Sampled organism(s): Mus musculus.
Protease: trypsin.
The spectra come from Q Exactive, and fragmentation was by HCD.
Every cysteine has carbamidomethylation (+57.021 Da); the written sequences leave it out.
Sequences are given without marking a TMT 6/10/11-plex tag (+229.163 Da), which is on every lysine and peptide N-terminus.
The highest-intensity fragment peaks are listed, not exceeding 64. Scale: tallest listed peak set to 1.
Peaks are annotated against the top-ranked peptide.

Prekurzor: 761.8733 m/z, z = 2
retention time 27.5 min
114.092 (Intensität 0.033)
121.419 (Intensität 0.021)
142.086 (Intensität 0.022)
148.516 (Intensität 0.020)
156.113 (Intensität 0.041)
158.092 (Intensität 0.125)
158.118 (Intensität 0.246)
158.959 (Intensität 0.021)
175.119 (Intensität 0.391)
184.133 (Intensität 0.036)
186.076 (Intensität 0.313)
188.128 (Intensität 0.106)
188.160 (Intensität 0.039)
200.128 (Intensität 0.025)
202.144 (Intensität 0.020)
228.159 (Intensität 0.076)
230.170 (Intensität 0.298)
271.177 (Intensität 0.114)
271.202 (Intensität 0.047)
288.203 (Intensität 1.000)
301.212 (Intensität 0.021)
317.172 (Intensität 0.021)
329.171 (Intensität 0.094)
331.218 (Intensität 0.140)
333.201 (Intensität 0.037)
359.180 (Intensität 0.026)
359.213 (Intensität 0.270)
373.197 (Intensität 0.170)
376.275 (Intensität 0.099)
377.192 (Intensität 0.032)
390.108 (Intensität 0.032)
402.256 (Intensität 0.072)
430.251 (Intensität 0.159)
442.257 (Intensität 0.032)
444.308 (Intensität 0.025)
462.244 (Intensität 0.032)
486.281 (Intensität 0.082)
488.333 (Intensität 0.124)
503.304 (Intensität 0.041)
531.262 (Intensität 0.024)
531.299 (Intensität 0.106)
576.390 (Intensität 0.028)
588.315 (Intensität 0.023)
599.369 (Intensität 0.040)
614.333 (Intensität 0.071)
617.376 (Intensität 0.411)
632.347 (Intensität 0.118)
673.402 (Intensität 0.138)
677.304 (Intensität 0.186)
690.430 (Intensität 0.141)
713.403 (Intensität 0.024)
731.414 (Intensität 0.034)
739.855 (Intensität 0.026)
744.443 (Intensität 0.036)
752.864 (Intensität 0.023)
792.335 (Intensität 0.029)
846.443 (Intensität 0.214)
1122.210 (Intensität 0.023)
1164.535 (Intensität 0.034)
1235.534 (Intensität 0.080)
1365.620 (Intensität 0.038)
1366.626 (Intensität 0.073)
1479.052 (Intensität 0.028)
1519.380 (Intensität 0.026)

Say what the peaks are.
{"y1 +R": 175.119, "y2 +L": 288.203, "y5 +CND": 677.304, "y6 +D": 792.335, "y10": 1164.535, "b1 +E": 359.213, "b2 +A": 430.251, "b3 +T": 531.299, "b4 +T": 632.347, "b5 +V": 731.414, "b6 +D": 846.443, "b9 +CND": 1235.534, "y1-NH3": 158.092, "y2-NH3": 271.177, "b4-H2O": 614.333, "b5-H2O": 713.403, "a1": 331.218, "a2": 402.256, "a3": 503.304, "parent-H2O²⁺": 752.864, "int. DCN": 390.108, "tag ion": 230.170}

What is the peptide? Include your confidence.
1. EATTVDCNDLR [high]

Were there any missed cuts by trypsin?
No missed sites.

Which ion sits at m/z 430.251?
m/z 430.251: b2, the first 2 residues (EA), charge 1+.